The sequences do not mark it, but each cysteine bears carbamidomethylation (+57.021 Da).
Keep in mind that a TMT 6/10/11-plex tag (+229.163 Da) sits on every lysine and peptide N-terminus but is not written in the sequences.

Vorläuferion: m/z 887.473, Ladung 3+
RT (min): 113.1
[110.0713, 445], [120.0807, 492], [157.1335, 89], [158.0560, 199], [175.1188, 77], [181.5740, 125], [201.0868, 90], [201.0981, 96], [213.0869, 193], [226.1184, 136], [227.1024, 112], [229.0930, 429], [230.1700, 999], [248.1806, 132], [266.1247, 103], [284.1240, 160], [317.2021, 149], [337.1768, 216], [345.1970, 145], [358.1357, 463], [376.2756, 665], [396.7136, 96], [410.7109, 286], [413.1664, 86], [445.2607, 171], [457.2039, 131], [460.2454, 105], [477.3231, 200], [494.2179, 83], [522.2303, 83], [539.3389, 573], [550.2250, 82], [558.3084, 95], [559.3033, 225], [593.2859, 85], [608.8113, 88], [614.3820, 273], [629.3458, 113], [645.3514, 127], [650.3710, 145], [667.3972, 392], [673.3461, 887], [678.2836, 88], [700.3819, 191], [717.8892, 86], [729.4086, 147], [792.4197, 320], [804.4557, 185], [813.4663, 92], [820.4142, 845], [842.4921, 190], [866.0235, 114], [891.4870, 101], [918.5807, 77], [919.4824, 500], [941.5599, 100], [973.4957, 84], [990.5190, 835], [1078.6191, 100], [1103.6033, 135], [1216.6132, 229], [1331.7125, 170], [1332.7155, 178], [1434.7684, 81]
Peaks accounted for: 376.28 [y1 +K], 539.34 [y2 +Y], 667.40 [y3 +Q], 804.46 [y4 +H], 1216.61 [y8], 608.81 [y8²⁺], 317.20 [b1 +S], 445.26 [b2 +Q], 559.30 [b3 +N], 673.35 [b4 +N], 820.41 [b5 +F], 919.48 [b6 +V], 990.52 [b7 +A], 1103.60 [b8 +I], 1331.71 [b10 +LD], 650.37 [y3-NH3], 973.50 [b7-NH3], 645.35 [a4], 792.42 [a5], 891.49 [a6], 201.10 [internal NN-CO], 227.10 [internal PE], 229.09 [internal NN], 266.12 [internal HQ], 284.12 [internal PEG], 413.17 [internal PEGE], 550.23 [internal PEGEH], 678.28 [internal PEGEHQ], 110.07 [imm H], 120.08 [imm F], 230.17 [whole tag], 1332.72 [b10 13C]
Possible identities: {"SQNNFVAILDLPEGEHQYK": "99%"}
Theoretical neutral mass: 2659.4012 Da; Matched intensity: 69%; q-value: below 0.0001; Protein: 5'-AMP-activated protein kinase subunit beta-1 (Prkab1, Q9R078); Residues: 108-126; Taxon: Mus musculus; Observed mass: 2659.397 Da; Stretches of unproven order: L9-D10, P12-E15

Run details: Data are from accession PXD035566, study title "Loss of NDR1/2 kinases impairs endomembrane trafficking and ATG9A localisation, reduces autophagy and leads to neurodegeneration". Sample source (organism): Mus musculus. Sample details: strain: C57BL/6J background; material: hippocampus; time: postnatal day 20; extract: total proteome (phospho-enrichment flow-through), high-pH reversed-phase fraction; tmt mix: 5 control and 5 Ndr1/2 double knockout hippocampi; fraction: high-pH fraction 4. Cleavage enzyme: trypsin. Data were collected with HCD fragmentation on Orbitrap Eclipse.